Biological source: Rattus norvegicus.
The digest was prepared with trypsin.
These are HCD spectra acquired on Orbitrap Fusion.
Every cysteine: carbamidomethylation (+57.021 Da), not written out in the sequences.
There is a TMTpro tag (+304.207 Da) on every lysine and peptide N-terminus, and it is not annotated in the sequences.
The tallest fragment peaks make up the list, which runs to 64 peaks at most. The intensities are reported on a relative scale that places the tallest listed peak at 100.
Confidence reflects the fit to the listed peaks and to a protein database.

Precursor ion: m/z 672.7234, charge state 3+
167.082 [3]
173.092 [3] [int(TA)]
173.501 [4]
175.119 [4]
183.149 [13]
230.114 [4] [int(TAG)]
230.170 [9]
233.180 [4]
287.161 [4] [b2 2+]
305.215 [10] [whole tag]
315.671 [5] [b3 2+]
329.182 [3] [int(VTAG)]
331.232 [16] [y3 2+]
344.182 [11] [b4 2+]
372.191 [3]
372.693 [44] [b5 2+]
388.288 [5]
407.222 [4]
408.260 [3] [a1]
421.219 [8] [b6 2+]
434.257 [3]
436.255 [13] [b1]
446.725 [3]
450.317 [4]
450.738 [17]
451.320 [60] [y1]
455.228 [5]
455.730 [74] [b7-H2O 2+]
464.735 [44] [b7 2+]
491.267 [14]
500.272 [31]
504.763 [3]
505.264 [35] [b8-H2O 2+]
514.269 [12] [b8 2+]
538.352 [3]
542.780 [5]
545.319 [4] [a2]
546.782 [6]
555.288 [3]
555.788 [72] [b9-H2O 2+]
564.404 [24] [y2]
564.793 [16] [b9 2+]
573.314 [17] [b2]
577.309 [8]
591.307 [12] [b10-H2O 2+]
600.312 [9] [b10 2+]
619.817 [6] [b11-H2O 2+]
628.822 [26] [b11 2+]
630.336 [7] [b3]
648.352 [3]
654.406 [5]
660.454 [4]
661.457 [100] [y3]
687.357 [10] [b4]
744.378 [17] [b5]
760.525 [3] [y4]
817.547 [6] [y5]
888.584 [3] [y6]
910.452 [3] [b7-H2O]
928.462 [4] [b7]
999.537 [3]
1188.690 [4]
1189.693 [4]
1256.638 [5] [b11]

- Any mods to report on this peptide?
  Negative.

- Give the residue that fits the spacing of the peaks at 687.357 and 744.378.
  The gap amounts to 57.021; the matching residue is glycine (G) at residue mass 57.021.

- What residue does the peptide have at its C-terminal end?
  K (lysine).

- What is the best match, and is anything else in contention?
  MHGGGPSVTAGVPLK
Match confidence: confident

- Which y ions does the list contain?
  y1, y2, y3, y4, y5 and y6.

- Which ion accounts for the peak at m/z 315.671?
  The annotation at m/z 315.671 is b3 2+, which stands for the first 3 residues (MHG), charge 2+.